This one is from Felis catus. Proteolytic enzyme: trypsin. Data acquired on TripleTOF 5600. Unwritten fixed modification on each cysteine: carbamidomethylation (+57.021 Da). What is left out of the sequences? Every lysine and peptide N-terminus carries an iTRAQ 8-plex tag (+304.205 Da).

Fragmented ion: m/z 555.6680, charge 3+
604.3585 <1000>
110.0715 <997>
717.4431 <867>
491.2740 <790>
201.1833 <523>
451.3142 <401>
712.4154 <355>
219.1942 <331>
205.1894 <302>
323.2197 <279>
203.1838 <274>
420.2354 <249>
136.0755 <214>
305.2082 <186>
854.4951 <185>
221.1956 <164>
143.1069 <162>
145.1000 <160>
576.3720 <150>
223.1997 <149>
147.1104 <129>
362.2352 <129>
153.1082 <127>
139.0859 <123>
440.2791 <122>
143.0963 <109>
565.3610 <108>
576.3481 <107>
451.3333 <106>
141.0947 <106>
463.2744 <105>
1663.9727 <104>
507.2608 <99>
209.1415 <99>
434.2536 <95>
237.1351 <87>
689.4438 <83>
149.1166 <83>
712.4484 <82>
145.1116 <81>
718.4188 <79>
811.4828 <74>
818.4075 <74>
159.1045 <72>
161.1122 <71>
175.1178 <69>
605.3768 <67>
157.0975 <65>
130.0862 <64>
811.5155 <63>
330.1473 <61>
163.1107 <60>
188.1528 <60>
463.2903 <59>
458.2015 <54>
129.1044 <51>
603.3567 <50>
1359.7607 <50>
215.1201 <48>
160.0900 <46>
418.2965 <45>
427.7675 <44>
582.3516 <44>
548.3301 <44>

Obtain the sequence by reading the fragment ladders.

The precursor's neutral mass is 1663.982 Da, given m/z 555.6680 and charge 3+.

From the C-terminus, the y series, with water plus one proton (19.018) as its origin:
y1 451.3142: +432.2964 = K(+304.21)
y2 565.3610: +114.0468 = N
y3 712.4154: +147.0544 = F
y4 811.4828: +99.0674 = V
MH+ minus the last y ion: 853.51 = an unresolved gap

Starting from a proton (1.007), the b series reads from the N-terminus:
b1 362.2352: +361.2279 = G with the terminal +304.21
b2 491.2740: +129.0388 = E
b3 604.3585: +113.0845 = L/I
b4 717.4431: +113.0846 = L/I
b5 854.4951: +137.0520 = H

matched_peptide = GELIHVFNK; calculated_mass = 1663.987 Da. Telling L from I takes more than these masses.

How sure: high
Fragment assignments: 110.07 [imm H], 237.14 [internal-HV], 305.21 [cleaved tag], 362.24 [b1], 451.31 [y1], 463.27 [a2], 491.27 [b2], 548.33 [y2-NH3], 565.36 [y2], 576.37 [a3], 604.36 [b3], 689.44 [a4], 712.42 [y3], 717.44 [b4], 811.48 [y4], 854.50 [b5]